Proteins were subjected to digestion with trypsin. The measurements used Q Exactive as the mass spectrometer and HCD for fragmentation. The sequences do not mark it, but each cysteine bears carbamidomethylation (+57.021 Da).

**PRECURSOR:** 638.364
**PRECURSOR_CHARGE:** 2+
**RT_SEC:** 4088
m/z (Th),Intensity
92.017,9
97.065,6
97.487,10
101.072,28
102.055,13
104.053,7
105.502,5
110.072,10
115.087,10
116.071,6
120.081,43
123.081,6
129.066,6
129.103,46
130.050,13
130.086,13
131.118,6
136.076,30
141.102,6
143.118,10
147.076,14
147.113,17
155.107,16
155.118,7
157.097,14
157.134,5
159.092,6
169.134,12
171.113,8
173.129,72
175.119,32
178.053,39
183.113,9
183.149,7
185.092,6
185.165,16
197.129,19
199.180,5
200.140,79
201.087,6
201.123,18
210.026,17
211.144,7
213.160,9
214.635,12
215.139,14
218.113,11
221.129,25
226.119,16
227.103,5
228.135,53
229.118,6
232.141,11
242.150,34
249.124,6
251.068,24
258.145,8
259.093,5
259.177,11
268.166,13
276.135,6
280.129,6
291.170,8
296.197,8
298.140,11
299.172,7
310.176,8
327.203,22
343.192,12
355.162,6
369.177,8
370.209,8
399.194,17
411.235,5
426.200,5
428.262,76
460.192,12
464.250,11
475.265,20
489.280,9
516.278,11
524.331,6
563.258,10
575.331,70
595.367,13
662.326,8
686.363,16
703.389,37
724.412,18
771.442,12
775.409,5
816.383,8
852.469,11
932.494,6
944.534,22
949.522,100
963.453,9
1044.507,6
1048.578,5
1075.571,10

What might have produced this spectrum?
NLVPQEAHVLR (almost certain, 99%)

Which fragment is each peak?
y1: 175.12
y4: 524.33
y5: 595.37
y6: 724.41
y7: 852.47
y8: 949.52
y8++: 475.27
b2: 228.14
b3: 327.20
y8-NH3: 932.49
b3-NH3: 310.18
a2: 200.14
internal PQE: 355.16
internal PQEA: 426.20
internal PQEAH: 563.26
internal PQEAHV: 662.33
imm. Q: 101.07
imm. E: 102.06
imm. H: 110.07

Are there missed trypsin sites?
Zero.

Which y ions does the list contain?
y1, y4, y5, y6, y7 and y8.

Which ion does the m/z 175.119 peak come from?
The ion y1 accounts for m/z 175.119: the last residue (R), charge 1+.